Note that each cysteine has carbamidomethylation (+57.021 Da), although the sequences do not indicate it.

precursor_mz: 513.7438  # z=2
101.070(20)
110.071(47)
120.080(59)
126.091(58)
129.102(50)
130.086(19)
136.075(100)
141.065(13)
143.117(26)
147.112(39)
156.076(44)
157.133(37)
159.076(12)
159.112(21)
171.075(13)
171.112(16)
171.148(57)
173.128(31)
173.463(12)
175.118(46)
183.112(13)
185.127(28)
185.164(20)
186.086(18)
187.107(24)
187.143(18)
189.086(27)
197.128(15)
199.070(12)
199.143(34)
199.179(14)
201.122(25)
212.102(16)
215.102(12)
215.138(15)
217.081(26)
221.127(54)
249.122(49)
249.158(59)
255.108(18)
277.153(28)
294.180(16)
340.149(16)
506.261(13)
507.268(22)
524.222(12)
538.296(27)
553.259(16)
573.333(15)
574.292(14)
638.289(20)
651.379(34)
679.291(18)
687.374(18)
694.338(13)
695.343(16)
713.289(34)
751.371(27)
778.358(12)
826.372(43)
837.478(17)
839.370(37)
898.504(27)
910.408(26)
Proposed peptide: no peptide assigned
Observed mass: 1025.473 Da

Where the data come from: Sample details: organism: mouse gut microbiome with Escherichia coli spike-in; material: feces peptides spiked with E. coli peptides; treatment: 13C-labeled E. coli peptide spike-in; dose: 50 atom% 13C. Digestion was done with trypsin. Spectra were acquired by HCD fragmentation; the instrument was Orbitrap Fusion.